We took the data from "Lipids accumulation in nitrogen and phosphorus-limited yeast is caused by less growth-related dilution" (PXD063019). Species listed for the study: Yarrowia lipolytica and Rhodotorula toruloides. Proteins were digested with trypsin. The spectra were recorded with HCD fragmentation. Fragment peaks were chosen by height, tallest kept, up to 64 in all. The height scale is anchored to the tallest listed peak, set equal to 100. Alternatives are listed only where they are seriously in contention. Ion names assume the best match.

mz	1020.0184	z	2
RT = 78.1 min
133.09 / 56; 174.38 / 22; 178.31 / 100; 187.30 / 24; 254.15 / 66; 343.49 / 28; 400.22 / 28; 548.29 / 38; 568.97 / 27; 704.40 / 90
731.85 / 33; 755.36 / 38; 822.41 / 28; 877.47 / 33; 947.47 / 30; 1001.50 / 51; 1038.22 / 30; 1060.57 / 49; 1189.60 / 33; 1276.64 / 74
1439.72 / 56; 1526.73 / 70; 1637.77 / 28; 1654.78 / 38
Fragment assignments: 254.15 b3-H2O; 400.22 int(SALQ); 704.40 y6; 755.36 y13-NH3^2; 947.47 y8; 1060.57 y9; 1189.60 y10; 1276.64 y11; 1439.72 y12; 1526.73 y13; 1637.77 y14-NH3; 1654.78 y14
Proposed sequence: ISALQSYSELNEPEAFLK (90%)
Modifications: none | Elemental formula: C92H143N21O31 | Monoisotopic mass: 2038.0259 Da | Precursor mass error: -1.8 ppm | Bond coverage: 8 of 17 | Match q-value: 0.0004 | Measured neutral mass: 2038.022 Da | Order taken from the database: I1-L4, N11-E12, P13-K18